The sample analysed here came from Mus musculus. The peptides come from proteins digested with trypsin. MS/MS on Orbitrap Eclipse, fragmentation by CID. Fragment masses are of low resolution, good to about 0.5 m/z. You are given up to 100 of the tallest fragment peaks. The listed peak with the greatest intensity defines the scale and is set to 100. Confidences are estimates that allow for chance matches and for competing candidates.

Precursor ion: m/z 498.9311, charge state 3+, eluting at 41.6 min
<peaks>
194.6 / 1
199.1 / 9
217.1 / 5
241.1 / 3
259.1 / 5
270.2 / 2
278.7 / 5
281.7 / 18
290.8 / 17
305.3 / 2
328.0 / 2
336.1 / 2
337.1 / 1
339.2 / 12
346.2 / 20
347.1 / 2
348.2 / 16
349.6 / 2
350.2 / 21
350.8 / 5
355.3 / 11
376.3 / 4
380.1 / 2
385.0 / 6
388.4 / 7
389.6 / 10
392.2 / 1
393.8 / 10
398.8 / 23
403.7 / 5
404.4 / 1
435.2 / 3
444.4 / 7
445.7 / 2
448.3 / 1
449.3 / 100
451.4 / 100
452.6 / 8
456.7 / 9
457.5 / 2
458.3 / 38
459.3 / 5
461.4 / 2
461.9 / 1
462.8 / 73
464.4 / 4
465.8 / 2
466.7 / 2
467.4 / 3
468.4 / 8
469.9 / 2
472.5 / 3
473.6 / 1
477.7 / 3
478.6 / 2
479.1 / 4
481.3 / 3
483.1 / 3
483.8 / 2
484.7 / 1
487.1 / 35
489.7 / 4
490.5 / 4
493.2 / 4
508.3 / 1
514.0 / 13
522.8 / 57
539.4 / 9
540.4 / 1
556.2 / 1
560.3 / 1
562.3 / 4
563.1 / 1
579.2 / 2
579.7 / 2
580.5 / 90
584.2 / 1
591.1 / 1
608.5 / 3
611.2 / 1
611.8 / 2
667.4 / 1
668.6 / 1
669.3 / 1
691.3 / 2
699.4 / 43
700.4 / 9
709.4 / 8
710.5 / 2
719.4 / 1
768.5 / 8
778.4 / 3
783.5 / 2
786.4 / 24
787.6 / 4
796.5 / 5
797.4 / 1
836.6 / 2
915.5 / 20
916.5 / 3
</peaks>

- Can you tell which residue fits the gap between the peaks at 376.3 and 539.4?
  The residue mass of tyrosine (Y) is 163.1, which matches the gap of 163.1.

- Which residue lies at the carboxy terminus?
  Residue: lysine (K).

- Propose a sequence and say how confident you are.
  #1 (tmtpro)-AYC(cam)SEEK(tmtpro): 99%

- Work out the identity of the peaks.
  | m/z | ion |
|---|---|
| 290.8 | y2++ |
| 348.2 | a1 |
| 355.3 | y3++ |
| 376.3 | b1 |
| 393.8 | b4++ |
| 398.8 | y4++ |
| 449.3 | b5-H2O++ |
| 451.4 | y1 |
| 458.3 | b5++ |
| 514.0 | b6-H2O++ |
| 522.8 | b6++ |
| 539.4 | b2 |
| 540.4 | b2 iso1 |
| 580.5 | y2 |
| 699.4 | b3 |
| 700.4 | b3 iso1 |
| 709.4 | y3 |
| 710.5 | y3 iso1 |
| 786.4 | b4 |
| 787.6 | b4 iso1 |
| 796.5 | y4 |
| 797.4 | y4 iso1 |
| 915.5 | b5 |
| 916.5 | b5 iso1 |